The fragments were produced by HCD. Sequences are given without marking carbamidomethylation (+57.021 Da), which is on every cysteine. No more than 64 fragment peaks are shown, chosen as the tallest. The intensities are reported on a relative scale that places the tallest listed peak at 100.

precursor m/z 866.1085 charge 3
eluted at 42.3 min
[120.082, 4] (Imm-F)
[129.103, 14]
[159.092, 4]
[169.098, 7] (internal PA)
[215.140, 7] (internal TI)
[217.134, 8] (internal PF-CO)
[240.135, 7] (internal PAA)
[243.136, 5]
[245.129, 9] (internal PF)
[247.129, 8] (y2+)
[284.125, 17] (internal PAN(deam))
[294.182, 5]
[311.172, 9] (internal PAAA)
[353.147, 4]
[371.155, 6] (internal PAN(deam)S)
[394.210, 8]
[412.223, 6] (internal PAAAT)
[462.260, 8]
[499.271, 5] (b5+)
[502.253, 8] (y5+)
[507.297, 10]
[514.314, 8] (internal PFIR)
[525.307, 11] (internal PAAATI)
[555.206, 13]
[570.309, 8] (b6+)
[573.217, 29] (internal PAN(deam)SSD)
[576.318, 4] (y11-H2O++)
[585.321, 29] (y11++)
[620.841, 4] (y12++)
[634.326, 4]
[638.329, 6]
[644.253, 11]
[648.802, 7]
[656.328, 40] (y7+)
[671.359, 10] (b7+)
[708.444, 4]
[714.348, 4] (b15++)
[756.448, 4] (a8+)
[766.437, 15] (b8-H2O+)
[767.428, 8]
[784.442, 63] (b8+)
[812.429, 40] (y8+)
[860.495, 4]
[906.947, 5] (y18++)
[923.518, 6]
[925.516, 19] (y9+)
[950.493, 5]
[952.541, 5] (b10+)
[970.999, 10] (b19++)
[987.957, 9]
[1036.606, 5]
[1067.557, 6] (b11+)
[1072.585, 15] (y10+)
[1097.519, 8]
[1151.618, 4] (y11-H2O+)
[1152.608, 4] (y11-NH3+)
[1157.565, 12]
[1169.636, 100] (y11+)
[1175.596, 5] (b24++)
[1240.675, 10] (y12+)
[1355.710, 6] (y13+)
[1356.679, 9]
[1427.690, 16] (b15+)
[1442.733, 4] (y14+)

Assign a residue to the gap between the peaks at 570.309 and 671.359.
Peak-to-peak difference 101.050; matches threonine (T), residue mass 101.048.

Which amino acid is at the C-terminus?
Aspartate, D.

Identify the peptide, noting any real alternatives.
KMPAAATIPAN(deam)SSDAPFIRPGPGTLD (0.99)